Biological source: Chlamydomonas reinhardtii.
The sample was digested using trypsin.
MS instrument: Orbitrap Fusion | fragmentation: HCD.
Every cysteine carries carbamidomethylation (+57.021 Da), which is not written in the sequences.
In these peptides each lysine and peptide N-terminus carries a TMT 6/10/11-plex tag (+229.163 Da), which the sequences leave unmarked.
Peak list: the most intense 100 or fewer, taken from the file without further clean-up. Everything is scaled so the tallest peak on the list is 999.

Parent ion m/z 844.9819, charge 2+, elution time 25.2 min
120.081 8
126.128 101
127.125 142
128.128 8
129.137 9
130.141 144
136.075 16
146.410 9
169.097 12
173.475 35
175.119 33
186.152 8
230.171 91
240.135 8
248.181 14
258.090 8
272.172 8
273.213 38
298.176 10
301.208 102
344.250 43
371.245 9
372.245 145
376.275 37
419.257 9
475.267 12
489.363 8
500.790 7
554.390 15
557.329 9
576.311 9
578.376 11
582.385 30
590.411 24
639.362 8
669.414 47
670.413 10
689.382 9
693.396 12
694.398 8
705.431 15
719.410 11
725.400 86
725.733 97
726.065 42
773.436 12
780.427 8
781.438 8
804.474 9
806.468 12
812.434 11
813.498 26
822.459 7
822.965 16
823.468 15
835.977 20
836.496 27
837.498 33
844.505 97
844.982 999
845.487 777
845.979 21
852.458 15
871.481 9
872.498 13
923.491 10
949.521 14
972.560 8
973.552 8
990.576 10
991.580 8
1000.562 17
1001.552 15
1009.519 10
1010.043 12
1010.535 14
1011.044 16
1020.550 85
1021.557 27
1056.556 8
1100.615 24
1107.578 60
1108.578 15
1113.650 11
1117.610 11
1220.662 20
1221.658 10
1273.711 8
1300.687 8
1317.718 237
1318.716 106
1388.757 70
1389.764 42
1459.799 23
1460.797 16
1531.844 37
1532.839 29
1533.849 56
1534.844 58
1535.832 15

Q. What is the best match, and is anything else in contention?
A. AAPISPAYLTSAAAR
Est. probability: 99%
Close rivals: none

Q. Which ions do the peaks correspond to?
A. 126.128 is reporter ion; 127.125 is reporter ion; 128.128 is reporter ion; 129.137 is reporter ion; 130.141 is reporter ion; 136.075 is imm. Y; 169.097 is int AP; 175.119 is y1; 230.171 is intact tag; 273.213 is a1; 298.176 is int PIS; 301.208 is b1; 344.250 is a2; 372.245 is b2; 475.267 is y5; 554.390 is a4; 576.311 is y6; 582.385 is b4; 669.414 is b5; 670.413 is b5 iso1; 835.977 is p-H2O^2; 837.498 is b7; 844.982 is p^2; 845.487 is p^2 iso1; 852.458 is y8; 923.491 is y9; 1000.562 is b8; 1020.550 is y10; 1021.557 is y10 iso1; 1107.578 is y11; 1108.578 is y11 iso1; 1113.650 is b9; 1220.662 is y12; 1221.658 is y12 iso1; 1300.687 is y13-NH3; 1317.718 is y13; 1318.716 is y13 iso1; 1388.757 is y14; 1389.764 is y14 iso1